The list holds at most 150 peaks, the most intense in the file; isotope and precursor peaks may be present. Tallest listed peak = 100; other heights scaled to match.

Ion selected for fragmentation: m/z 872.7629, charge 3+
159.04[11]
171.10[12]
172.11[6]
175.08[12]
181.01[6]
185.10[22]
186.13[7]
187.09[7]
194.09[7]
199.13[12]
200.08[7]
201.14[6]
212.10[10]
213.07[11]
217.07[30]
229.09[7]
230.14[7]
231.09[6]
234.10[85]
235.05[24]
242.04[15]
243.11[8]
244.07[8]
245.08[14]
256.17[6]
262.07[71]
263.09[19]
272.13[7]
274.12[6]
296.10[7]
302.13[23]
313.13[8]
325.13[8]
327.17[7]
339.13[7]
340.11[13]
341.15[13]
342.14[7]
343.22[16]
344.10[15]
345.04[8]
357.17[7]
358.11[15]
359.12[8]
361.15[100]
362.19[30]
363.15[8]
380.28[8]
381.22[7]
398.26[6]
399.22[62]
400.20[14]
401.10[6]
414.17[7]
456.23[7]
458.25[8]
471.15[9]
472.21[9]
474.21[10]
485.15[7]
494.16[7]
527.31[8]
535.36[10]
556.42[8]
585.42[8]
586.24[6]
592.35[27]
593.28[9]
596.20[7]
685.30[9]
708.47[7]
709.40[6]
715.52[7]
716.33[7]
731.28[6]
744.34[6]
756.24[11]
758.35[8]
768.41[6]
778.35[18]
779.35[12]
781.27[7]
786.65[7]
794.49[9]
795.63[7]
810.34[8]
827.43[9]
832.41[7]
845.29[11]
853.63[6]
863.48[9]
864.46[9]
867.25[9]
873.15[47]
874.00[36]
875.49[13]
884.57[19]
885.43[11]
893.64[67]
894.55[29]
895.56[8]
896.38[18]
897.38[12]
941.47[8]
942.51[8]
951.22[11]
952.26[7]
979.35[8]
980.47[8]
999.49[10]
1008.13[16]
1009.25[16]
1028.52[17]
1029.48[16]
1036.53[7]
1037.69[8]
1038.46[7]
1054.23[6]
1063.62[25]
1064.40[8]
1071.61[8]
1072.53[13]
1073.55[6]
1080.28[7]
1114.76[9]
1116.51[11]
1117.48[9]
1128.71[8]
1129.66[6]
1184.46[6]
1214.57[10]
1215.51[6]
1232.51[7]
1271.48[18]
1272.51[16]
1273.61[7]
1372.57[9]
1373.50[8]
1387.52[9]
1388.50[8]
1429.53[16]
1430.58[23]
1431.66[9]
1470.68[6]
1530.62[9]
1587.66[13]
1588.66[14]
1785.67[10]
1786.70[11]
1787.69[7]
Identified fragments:
302.13	y2 +FK[+8.0142]
399.22	y3 +P
535.36	y4 +K[+8.0142]
592.35	y5 +G
778.35	y6 +W
941.47	y7 +Y
1028.52	y8 +S
1214.57	y10 +GE
1271.48	y11 +G
1372.57	y12 +T
1429.53	y13 +G
715.52	y13²⁺
1530.62	y14 +T
1587.66	y15 +G
794.49	y15²⁺
893.64	y17²⁺ +PT
951.22	y18²⁺ +D
979.35	y19²⁺ +G
1008.13	y20²⁺ +G
1128.71	y22²⁺ +IQ
262.07	b2 +NF
361.15	b3 +V
474.21	b4 +I
1588.66	b17
884.57	y17-H2O²⁺
244.07	b2-H2O
245.08	b2-NH3
343.22	b3-H2O
456.23	b4-H2O
585.42	b12-H2O²⁺
234.10	a2
159.04	imm W
362.19	b3 isotope
400.20	y3 isotope
593.28	y5 isotope
779.35	y6 isotope
1215.51	y10 isotope
1272.51	y11 isotope
1373.50	y12 isotope
Plausible peptides:
1. NFVIQGGDPTGTGTGGESYWGK[+8.0142]PFK[+8.0142] - almost certain, 99%
Molecular formula: C106[13C]12H170N26[15N]4O37 | Calculated mass: 2615.2627 Da | Bond coverage: 20 of 24 | Residues whose order the peaks leave open: N1-F2, P9-T10, G16-E17, F24-K25

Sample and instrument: Species of origin: Homo sapiens. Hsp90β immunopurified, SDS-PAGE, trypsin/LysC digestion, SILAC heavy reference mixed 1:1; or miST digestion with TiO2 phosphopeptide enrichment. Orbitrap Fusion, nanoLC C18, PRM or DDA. Acquisition instrument: Orbitrap Fusion. The fragment scans are low resolution (about ±0.5 m/z).